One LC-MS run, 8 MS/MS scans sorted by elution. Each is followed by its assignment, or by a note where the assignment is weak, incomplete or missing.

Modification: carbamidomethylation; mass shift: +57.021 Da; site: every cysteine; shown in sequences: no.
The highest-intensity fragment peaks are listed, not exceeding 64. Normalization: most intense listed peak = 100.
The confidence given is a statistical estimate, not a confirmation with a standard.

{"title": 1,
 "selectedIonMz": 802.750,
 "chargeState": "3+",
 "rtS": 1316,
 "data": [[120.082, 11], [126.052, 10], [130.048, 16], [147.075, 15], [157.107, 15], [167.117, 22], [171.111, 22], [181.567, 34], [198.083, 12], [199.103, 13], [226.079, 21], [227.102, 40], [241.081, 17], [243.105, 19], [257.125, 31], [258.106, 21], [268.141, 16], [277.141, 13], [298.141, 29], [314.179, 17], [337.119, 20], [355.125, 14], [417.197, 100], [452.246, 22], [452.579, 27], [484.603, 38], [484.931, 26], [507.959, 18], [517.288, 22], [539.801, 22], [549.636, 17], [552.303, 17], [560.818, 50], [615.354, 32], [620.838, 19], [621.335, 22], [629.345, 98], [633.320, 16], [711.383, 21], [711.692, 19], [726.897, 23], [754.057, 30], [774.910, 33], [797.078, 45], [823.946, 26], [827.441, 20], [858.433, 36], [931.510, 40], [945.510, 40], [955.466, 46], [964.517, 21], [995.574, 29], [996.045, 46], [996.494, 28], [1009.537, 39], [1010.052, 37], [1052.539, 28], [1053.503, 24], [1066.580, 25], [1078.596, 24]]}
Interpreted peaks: 147.075 (y1 +Q), 955.466 (y8), 964.517 (b9), 560.818 (b10^2 +R), 629.345 (b11^2 +H), 774.910 (b14^2 +PPP), 945.510 (b17^2 +PPF), 1009.537 (b18^2 +Q), 1066.580 (b19^2 +N), 130.048 (y1-NH3), 257.125 (y2-H2O), 258.106 (y2-NH3), 552.303 (b10-NH3^2), 620.838 (b11-NH3^2), 797.078 (parent-NH3^3), 120.082 (immonium F), 621.335 (b11-NH3^2 13C)
Possible identities: {"RPPKPGGHHRHPPPPPFQNQQ": "highly likely"}
Molecular formula: C108H160N38O26
Explained intensity: 33%
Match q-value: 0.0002

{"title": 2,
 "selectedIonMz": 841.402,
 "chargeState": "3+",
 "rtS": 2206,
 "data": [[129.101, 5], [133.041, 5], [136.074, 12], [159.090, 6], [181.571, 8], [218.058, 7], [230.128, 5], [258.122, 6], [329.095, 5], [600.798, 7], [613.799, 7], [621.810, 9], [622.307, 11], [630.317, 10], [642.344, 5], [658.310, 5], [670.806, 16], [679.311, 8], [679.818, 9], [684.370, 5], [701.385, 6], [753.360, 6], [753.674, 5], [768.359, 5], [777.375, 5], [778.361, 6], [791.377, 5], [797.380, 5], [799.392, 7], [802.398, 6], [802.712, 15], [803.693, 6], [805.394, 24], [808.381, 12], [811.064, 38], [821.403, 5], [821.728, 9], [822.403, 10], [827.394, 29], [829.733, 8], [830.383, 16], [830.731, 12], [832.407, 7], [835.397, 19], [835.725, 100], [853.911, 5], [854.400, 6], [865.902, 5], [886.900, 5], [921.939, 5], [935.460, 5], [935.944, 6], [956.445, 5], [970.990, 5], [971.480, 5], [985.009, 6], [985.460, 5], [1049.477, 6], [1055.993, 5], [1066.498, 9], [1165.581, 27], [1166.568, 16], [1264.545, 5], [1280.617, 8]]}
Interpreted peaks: 1066.498 (y9), 1165.581 (y10 +V), 1280.617 (y11 +D), 258.122 (b2 +AW), 684.370 (b5 +RNR), 621.810 (b9^2), 679.311 (b10^2 +D), 1049.477 (y9-NH3), 670.806 (b10-NH3^2), 230.128 (a2), 835.397 (parent-H2O^3), 835.725 (parent-NH3^3), 136.074 (immonium Y), 159.090 (immonium W), 622.307 (b9^2 13C), 679.818 (b10^2 13C)
Possible identities: {"AWRNRCQNRDVRQYVQGCGV": "highly likely"}
Molecular formula: C103H164N40O31S2
Explained intensity: 39%
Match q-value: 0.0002

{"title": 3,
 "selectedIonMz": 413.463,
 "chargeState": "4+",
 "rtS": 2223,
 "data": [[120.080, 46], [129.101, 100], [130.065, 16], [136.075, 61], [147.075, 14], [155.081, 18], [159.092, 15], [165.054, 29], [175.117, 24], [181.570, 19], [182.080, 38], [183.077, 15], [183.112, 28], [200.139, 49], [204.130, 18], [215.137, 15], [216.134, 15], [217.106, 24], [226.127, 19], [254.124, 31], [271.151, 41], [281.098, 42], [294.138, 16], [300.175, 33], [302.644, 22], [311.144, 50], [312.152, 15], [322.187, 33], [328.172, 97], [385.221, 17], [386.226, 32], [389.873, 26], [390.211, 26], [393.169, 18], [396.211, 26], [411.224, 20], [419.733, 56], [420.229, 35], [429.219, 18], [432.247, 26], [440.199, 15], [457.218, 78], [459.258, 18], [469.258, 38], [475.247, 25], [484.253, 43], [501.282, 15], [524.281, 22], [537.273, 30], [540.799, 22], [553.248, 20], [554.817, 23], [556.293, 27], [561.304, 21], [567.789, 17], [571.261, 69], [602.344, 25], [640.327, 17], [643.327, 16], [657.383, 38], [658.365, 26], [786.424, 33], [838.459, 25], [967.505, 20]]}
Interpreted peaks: 182.080 (y1 +Y), 838.459 (y6), 419.733 (y6^2), 967.505 (y7 +E), 484.253 (y7^2), 540.799 (y8^2 +L), 271.151 (b2 +RN), 328.172 (b3 +G), 457.218 (b4 +E), 571.261 (b5 +N), 411.224 (y6-NH3^2), 475.247 (y7-H2O^2), 254.124 (b2-NH3), 311.144 (b3-NH3), 553.248 (b5-H2O), 300.175 (a3), 429.219 (a4), 385.221 (internal EVR), 136.075 (immonium Y), 159.092 (immonium W)
Possible identities: {"RNGENLEVRWSKY": "almost certain"}
Molecular formula: C72H111N23O22
Explained intensity: 40%
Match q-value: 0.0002

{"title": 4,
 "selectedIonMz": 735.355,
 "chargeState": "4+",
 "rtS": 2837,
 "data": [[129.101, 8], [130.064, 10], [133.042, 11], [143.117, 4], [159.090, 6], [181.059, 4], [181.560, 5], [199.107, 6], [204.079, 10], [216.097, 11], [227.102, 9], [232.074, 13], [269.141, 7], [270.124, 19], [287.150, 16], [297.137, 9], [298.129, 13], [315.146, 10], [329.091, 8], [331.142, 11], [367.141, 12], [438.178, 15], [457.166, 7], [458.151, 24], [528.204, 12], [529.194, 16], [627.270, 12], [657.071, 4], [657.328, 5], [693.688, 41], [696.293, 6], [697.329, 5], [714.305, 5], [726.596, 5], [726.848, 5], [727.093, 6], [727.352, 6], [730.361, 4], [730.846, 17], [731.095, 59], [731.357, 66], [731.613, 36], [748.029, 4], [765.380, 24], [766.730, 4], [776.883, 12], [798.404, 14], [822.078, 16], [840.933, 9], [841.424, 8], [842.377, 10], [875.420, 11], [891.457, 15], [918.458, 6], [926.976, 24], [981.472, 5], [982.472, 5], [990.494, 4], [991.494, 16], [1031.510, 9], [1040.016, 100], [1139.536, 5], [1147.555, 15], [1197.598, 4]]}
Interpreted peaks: 776.883 (y11^2), 840.933 (y12^2 +K), 891.457 (y13^2 +T), 926.976 (y14^2 +A), 991.494 (y15^2 +E), 1040.016 (y16^2 +P), 693.688 (y16^3), 1147.555 (y18^2 +SQ), 765.380 (y18^3), 798.404 (y19^3 +V), 822.078 (y20^3 +A), 875.420 (y21^3 +C), 315.146 (b2 +QW), 918.458 (y14-NH3^2), 1031.510 (y16-NH3^2), 297.137 (b2-H2O), 457.166 (b3-H2O), 458.151 (b3-NH3), 528.204 (b4-H2O), 529.194 (b4-NH3), 627.270 (b5-H2O), 714.305 (b6-H2O), 287.150 (a2), 730.846 (parent-H2O^4), 731.095 (parent-NH3^4), 199.107 (internal PE-CO), 204.079 (internal CA-CO), 216.097 (internal SQ), 227.102 (internal PE), 232.074 (internal CA), 331.142 (internal CAV), 133.042 (immonium C(cam)), 159.090 (immonium W)
Possible identities: {"QWCAVSQPEATKCFQWQRNMRKV": "highly likely"}
Molecular formula: C127H196N40O35S3
Explained intensity: 66%
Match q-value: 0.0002

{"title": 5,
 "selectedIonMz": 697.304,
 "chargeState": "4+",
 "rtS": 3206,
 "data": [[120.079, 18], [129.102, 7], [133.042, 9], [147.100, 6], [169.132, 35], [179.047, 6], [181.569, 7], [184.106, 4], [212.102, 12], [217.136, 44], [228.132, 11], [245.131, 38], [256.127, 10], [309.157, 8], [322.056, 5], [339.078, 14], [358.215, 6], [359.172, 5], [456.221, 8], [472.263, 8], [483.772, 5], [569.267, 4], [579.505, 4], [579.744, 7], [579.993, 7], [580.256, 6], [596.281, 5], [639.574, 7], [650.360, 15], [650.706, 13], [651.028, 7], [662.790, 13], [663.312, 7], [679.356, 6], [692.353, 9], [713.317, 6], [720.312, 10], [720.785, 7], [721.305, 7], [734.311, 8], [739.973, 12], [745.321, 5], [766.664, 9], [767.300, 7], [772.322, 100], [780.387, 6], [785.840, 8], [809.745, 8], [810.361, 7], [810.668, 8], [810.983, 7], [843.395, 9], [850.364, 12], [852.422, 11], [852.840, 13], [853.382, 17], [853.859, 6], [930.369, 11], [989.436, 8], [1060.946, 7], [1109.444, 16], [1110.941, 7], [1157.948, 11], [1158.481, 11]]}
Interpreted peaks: 179.047 (y1 +C), 339.078 (y2 +C), 580.256 (y4 +LK), 662.790 (y10^2), 720.312 (y11^2 +D), 785.840 (y12^2 +M), 850.364 (y13^2 +E), 930.369 (y14^2 +C), 1060.946 (y16^2 +NF), 1109.444 (y17^2 +P), 739.973 (y17^3), 772.322 (y18^3 +P), 245.131 (b2 +LM), 358.215 (b3 +L), 472.263 (b4 +N), 217.136 (a2), 184.106 (internal NP-CO), 212.102 (internal NP), 228.132 (internal LN), 309.157 (internal NPP), 359.172 (internal MLN), 456.221 (internal PPNF), 120.079 (immonium F), 133.042 (immonium C(cam))
Possible identities: {"LMLNPPNFCEMDGQCKRDLKCC": "almost certain"}
Molecular formula: C113H184N34O36S6
Explained intensity: 53%
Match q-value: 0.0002

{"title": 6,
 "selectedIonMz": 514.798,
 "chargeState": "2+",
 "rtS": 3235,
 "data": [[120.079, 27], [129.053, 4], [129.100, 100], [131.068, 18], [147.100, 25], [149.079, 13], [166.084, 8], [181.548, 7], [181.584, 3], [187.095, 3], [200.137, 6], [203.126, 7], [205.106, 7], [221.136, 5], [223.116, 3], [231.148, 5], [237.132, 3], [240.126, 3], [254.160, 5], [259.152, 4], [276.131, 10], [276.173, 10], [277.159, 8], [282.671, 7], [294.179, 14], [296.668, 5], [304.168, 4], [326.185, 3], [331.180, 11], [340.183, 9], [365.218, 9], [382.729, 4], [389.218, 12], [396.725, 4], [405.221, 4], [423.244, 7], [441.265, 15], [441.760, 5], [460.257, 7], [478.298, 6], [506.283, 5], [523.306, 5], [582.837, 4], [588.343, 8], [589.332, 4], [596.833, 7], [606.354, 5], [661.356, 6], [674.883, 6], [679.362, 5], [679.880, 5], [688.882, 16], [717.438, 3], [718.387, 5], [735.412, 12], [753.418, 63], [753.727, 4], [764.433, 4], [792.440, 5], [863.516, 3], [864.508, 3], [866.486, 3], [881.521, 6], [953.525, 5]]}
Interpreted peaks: 166.084 (y1 +F), 294.179 (y2 +K), 365.218 (y3 +A), 478.298 (y4 +L), 606.354 (y5 +Q), 753.418 (y6 +F), 881.521 (y7 +K), 441.265 (y7^2), 276.173 (b2 +FK), 423.244 (b3 +F), 735.412 (b6 +QLA), 863.516 (b7 +K), 277.159 (y2-NH3), 589.332 (y5-NH3), 864.508 (y7-NH3), 405.221 (b3-H2O), 718.387 (b6-NH3), 506.283 (parent-NH3^2), 389.218 (internal FQL), 460.257 (internal FQLA), 120.079 (immonium F)
Possible identities: {"FKFQLAKF": "almost certain"}
Molecular formula: C53H77N11O10
Explained intensity: 39%
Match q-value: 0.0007

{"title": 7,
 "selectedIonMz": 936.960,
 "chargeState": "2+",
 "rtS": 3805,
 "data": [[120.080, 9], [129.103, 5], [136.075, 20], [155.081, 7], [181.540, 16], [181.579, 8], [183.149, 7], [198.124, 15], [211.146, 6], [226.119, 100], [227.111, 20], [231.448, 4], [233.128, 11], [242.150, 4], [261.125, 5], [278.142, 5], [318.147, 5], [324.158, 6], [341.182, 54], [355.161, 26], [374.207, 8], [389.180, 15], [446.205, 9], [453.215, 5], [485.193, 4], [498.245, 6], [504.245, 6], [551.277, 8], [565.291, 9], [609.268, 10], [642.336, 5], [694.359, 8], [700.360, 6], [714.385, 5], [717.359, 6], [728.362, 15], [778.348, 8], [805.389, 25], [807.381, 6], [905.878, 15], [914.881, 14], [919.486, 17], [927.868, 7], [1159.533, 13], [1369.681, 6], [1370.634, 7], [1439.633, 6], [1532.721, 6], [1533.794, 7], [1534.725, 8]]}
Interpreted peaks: 341.182 (y3 +PQP), 504.245 (y4 +Y), 714.385 (y6 +PL), 318.147 (b3 +YGP), 609.268 (b5 +YQ), 805.389 (b7 +PV), 1159.533 (b10 +PEQ), 1369.681 (b12 +PL), 1532.721 (b13 +Y), 226.119 (y2-H2O), 324.158 (y3-NH3), 355.161 (internal PEQ), 374.207 (internal PLY), 389.180 (internal PYQ), 446.205 (internal GPYQ), 728.362 (internal PEQPLY), 136.075 (immonium Y)
Possible identities: {"YGPYQPVPEQPLYPQP": "highly likely"}
Molecular formula: C90H125N19O25
Explained intensity: 55%
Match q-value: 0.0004

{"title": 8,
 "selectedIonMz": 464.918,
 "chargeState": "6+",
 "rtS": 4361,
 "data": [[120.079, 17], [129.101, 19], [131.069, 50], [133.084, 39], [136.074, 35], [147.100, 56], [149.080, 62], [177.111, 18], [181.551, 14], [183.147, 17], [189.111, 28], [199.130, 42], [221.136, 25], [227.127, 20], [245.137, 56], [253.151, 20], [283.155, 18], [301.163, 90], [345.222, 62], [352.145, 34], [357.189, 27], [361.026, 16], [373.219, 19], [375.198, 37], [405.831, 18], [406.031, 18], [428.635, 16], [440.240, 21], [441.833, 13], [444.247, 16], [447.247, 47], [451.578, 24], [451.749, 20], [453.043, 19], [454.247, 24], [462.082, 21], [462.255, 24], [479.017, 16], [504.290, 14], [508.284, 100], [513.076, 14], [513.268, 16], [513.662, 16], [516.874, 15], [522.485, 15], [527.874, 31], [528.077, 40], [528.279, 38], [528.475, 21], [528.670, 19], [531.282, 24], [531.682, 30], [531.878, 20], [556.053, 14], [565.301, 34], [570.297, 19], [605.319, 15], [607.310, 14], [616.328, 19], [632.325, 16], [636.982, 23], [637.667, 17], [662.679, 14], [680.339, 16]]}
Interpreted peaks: 345.222 (y3 +RGI), 508.284 (y4 +Y), 565.301 (y5 +G), 283.155 (y5^2), 680.339 (y6 +D), 504.290 (b4), 632.325 (y11-H2O^2), 454.247 (parent-CH4SO^6), 462.082 (parent-NH3^6), 120.079 (immonium F), 136.074 (immonium Y)
Possible identities: {"KVFERCELARTLKRLGM[Oxidation]DGYRGI": "about even"}

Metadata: Biological source: Homo sapiens. Endogenous (native) tear fluid peptides were profiled to characterise circulating O-glycopeptides and how O-glycan proximity affects proteolytic cleavage. Tear fluid from two individual donors and one pooled sample was analysed label-free without enzymatic digestion. Recorded for this sample: material: tear fluid; extract: endogenous peptides (10 kDa filtrate). The peptides under study were measured in the absence of a protease digestion step. Acquisition: HCD on Orbitrap Eclipse.